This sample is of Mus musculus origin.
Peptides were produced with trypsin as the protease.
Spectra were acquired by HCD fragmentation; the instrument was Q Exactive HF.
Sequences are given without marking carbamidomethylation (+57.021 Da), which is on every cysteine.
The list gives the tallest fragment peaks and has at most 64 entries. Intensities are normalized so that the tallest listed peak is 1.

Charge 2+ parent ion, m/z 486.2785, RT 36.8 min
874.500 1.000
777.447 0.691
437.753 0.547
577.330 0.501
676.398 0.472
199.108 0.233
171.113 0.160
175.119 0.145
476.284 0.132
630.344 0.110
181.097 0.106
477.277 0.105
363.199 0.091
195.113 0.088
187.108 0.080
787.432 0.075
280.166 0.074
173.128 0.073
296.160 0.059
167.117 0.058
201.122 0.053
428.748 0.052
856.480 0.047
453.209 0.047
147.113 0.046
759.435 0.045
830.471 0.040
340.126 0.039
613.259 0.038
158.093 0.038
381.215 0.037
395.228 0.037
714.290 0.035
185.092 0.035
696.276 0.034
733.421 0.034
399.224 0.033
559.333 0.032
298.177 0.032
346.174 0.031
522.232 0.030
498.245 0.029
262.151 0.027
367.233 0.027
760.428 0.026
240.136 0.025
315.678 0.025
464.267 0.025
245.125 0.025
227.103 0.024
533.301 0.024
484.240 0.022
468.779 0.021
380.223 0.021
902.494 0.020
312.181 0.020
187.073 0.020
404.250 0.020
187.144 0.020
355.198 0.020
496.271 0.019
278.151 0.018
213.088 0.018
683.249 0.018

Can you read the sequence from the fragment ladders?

The 2+ precursor at m/z 486.2785 corresponds to a neutral mass of 970.542 Da.

The y-ion series, read from the C-terminus, with a start of 19.018 (water plus a proton):
y1 175.119: +156.101 = R
y2 262.151: +87.032 = S
y3 363.199: +101.048 = T
y4 476.284: +113.085 = L/I
y5 577.330: +101.046 = T
y6 676.398: +99.068 = V
y7 777.447: +101.049 = T
y8 874.500: +97.053 = P
From the last y ion to the whole peptide (MH+): 97.05 = P

Stepping through the b ions from the N-terminus, beginning from a proton (1.007):
b2 195.113: +194.106 = a mass that would fit P + P
b3 296.160: +101.047 = T
b4 395.228: +99.068 = V

Answer: the peptide is PPTVTITSR, with calculated mass 970.545 Da. Note that the steps do not separate L from I.

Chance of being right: 99%
Identified fragments: y1-NH3 at 158.093 | a2 at 167.117 | int(PT-CO) at 171.113 | int(TV-CO) at 173.128 | y1 at 175.119 | int(PT-H2O) at 181.097 | b2 at 195.113 | int(PT) at 199.108 | int(TV) at 201.122 | y2-NH3 at 245.125 | y2 at 262.151 | b3-H2O at 278.151 | y5-H2O^2+ at 280.166 | b3 at 296.160 | int(PTV) at 298.177 | y3-NH3 at 346.174 | y3 at 363.199 | a4 at 367.233 | y7-H2O^2+ at 380.223 | b4 at 395.228 | int(PTVT) at 399.224 | y8-H2O^2+ at 428.748 | y8^2+ at 437.753 | y4 at 476.284 | prec-H2O^2+ at 477.277 | y5 at 577.330 | y6 at 676.398 | y7-H2O at 759.435 | y7 at 777.447 | y8-H2O at 856.480 | y8 at 874.500